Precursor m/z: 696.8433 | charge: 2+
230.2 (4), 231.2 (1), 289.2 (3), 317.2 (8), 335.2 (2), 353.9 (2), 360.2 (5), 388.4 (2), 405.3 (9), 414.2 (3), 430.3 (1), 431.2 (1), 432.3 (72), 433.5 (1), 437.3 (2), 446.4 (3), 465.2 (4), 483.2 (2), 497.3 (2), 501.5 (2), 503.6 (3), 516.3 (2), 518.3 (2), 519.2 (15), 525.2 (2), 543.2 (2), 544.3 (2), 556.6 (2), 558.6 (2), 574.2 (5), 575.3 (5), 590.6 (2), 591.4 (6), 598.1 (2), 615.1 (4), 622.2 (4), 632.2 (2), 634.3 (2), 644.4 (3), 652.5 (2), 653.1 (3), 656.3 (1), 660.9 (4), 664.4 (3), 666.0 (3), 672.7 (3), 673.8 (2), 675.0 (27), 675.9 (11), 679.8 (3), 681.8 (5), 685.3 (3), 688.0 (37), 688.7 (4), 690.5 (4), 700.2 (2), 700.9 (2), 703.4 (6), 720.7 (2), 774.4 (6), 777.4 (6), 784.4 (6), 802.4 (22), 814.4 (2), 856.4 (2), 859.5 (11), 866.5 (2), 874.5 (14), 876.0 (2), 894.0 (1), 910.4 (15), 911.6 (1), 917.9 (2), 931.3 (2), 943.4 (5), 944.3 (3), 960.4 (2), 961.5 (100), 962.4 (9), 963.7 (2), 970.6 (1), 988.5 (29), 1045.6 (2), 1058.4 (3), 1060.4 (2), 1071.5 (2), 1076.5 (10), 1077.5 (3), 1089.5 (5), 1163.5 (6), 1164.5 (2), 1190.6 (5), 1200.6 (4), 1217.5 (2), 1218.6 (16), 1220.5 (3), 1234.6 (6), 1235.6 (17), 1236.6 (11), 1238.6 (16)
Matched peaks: 405.3 is y3 +TER, 591.4 is y5 +GE, 690.5 is y6 +V, 777.4 is y7 +S, 874.5 is y8 +P, 961.5 is y9 +S, 1076.5 is y10 +D, 317.2 is b1 +[TMT6plex]-S, 432.3 is b2 +D, 519.2 is b3 +S, 703.4 is b5 +PS, 802.4 is b6 +V, 859.5 is b7 +G, 988.5 is b8 +E, 1089.5 is b9 +T, 1218.6 is b10 +E, 574.2 is y5-NH3, 943.4 is y9-H2O, 1058.4 is y10-H2O, 414.2 is b2-H2O, 685.3 is b5-H2O, 784.4 is b6-H2O, 1071.5 is b9-H2O, 1200.6 is b10-H2O, 289.2 is a1, 1190.6 is a10, 688.0 is p-H2O++, 944.3 is y9-H2O M+1, 962.4 is y9 M+1, 1077.5 is y10 M+1
Peptide call: [TMT6plex]-SDSPSVGETER, very strong
Error: -0.8 ppm
Share of listed intensity explained: 62%
Bonds covered: 10 of 10
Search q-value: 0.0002
Protein: Poly(A) polymerase gamma (PAPOLG, Q9BWT3)
Protein positions: 550-560
Protein's organism: Homo sapiens
Neutral mass: 1391.672 Da
Order not shown by the fragments: none

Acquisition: The sample material stems from Homo sapiens. Digested with trypsin. Fragmentation by CID; spectra measured on Orbitrap Fusion Lumos. MS2 resolution: low (0.5 m/z tolerance).